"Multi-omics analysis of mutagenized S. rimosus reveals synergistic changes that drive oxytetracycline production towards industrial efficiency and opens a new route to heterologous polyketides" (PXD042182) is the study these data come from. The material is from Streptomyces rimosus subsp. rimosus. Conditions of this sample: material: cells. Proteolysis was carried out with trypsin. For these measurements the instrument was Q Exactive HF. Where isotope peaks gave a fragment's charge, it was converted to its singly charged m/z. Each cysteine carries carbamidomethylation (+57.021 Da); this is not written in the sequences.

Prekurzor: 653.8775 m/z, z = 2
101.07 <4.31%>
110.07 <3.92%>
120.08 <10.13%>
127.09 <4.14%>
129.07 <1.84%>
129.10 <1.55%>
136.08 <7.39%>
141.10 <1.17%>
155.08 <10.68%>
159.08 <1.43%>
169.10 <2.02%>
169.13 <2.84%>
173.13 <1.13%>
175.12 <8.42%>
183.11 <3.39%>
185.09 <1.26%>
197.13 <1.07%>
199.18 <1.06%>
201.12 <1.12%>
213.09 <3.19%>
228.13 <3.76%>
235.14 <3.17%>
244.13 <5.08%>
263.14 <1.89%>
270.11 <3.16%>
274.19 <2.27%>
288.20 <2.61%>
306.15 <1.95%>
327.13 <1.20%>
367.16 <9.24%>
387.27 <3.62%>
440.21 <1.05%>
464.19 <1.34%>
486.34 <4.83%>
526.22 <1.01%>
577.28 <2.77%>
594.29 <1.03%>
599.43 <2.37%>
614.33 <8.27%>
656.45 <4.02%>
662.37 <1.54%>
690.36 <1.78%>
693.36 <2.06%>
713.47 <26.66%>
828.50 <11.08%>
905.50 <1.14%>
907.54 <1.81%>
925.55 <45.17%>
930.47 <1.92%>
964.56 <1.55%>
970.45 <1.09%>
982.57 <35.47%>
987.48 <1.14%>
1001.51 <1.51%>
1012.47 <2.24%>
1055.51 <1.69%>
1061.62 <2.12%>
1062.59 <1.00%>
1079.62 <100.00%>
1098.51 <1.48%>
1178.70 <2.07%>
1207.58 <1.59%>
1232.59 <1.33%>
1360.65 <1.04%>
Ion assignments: {"y1 +R": 175.12, "y2 +V": 274.19, "y3 +L": 387.27, "y4 +V": 486.34, "y5 +L": 599.43, "y6 +G": 656.45, "y7 +G": 713.47, "y8 +N[Deamidated]": 828.50, "y9 +P": 925.55, "y10 +G": 982.57, "y11 +P": 1079.62, "y12 +V": 1178.70, "b2 +GA": 129.07, "b3 +V": 228.13, "b7": 594.29, "y11-17": 1062.59, "a2": 101.07, "int PG-28": 127.09, "int PG": 155.08, "int VP-28": 169.13, "int PN[Deamidated]-28": 185.09, "int VP": 197.13, "int PN[Deamidated]": 213.09, "int GPN[Deamidated]": 270.11, "int GPN[Deamidated]G": 327.13, "int PGPN[Deamidated]": 367.16, "int PN[Deamidated]GGL": 440.21}
Hits:
  GAVPGPN[Deamidated]GGLVLVR - high, 99%
Molecular formula: C58H99N17O17 | Calculated mass: 1305.7405 Da | Precursor error: -0.0 ppm | Backbone bonds with an ion: 12 of 13 | From protein: Large ribosomal subunit protein uL3 (rplC, A0ABY3Z5R3) | Protein's organism: Streptomyces rimosus | Precursor neutral mass: 1305.740 Da | Order taken from the database: G1-A2